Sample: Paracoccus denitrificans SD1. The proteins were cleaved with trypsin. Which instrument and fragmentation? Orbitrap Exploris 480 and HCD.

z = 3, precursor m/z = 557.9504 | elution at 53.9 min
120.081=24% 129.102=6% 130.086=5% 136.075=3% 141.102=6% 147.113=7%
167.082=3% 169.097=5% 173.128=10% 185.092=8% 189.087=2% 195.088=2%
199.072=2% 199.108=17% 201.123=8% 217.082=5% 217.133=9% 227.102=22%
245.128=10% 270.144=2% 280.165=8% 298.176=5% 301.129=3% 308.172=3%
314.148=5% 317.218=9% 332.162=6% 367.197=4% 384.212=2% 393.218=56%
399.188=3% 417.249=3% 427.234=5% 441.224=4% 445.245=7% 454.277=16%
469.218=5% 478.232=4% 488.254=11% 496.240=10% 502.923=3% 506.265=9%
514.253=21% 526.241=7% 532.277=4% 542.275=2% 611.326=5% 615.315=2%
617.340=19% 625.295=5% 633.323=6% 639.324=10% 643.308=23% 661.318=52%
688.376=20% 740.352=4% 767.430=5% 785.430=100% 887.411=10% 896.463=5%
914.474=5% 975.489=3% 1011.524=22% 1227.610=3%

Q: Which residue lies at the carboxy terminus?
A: Lysine, K.

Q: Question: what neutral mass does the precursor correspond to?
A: 1670.829 Da; that is (m/z − 1.00728) times 3.

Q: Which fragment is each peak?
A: 120.081 = imm(F), 129.102 = y1-H2O, 130.086 = y1-NH3, 136.075 = imm(Y), 141.102 = int PA-CO, 147.113 = y1, 167.082 = int PS-H2O, 169.097 = int PA, 173.128 = int SL-CO, 185.092 = int PS, 189.087 = int SE-CO, 195.088 = int HG, 199.072 = int SE-H2O, 199.108 = int EP-CO, 201.123 = int SL, 217.082 = int SE, 217.133 = a2, 227.102 = int EP, 245.128 = b2, 280.165 = int PSL-H2O, 298.176 = int PSL, 301.129 = int YH, 308.172 = int HGL, 314.148 = b3-H2O, 317.218 = y3, 332.162 = b3, 393.218 = y7^2+, 417.249 = a4, 427.234 = b4-H2O, 445.245 = b4, 454.277 = y4, 469.218 = int PAYH, 506.265 = y9^2+, 514.253 = int PSLSE, 526.241 = int PAYHG, 532.277 = b5, 617.340 = y5, 633.323 = a6, 639.324 = int PAYHGL, 643.308 = b6-H2O, 661.318 = b6, 688.376 = y6, 785.430 = y7, 887.411 = b8, 896.463 = y8-H2O, 914.474 = y8, 1011.524 = y9, 1227.610 = y11

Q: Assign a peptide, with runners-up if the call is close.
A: FPSLSEPEPAYHGLK (confident, 98%)